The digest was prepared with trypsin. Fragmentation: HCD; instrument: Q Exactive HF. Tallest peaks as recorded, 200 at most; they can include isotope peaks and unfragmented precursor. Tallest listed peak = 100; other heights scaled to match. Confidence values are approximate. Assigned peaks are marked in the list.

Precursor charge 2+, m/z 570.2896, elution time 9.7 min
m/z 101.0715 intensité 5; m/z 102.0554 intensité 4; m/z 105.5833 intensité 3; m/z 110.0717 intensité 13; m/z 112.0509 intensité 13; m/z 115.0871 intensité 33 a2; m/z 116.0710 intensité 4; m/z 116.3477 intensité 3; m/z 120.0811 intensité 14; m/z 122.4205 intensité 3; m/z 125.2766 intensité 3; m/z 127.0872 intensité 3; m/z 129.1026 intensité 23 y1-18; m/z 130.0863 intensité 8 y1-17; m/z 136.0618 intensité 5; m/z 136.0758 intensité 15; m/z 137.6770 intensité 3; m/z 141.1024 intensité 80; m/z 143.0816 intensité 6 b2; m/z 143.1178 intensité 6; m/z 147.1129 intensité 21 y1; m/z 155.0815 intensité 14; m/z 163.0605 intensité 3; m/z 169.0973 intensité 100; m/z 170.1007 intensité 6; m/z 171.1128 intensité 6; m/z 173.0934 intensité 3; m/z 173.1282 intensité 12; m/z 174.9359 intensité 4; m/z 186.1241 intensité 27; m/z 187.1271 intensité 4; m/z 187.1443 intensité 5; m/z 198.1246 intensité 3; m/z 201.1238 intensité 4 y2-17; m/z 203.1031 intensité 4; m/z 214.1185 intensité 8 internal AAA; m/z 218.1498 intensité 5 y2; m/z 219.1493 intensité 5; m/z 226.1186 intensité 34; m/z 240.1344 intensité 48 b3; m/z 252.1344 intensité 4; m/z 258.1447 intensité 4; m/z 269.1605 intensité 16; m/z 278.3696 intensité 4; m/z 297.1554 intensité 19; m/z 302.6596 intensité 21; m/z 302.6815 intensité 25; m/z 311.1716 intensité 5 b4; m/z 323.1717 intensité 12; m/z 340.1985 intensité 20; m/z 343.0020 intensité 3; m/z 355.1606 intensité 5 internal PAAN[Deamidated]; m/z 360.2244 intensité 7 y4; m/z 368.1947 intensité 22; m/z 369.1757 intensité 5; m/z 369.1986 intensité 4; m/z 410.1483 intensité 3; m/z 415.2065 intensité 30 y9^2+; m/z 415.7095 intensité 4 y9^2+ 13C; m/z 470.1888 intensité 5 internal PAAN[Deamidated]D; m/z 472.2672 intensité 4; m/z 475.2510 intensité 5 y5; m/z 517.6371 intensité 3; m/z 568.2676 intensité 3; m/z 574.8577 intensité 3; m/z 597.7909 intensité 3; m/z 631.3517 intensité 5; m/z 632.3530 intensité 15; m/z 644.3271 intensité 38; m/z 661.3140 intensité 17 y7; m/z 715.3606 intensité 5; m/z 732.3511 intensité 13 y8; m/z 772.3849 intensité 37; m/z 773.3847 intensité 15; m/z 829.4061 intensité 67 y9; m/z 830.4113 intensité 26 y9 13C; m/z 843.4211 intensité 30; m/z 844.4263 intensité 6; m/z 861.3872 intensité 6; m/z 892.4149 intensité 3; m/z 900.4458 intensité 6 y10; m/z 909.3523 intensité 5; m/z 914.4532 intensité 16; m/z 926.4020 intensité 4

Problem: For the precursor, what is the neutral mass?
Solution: That works out to 1138.565 Da: (m/z − 1.00728) × 2.

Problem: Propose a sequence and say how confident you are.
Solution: AAPAPAAN[Deamidated]DAAAK (confident)

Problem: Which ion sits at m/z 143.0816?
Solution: m/z 143.0816 is b2: the first 2 residues (AA), charge 1+.

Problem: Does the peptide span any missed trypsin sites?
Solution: No missed cleavages.

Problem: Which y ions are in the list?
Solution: y1, y2, y4, y5, y7, y8, y9 and y10.

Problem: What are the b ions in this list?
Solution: b2, b3 and b4.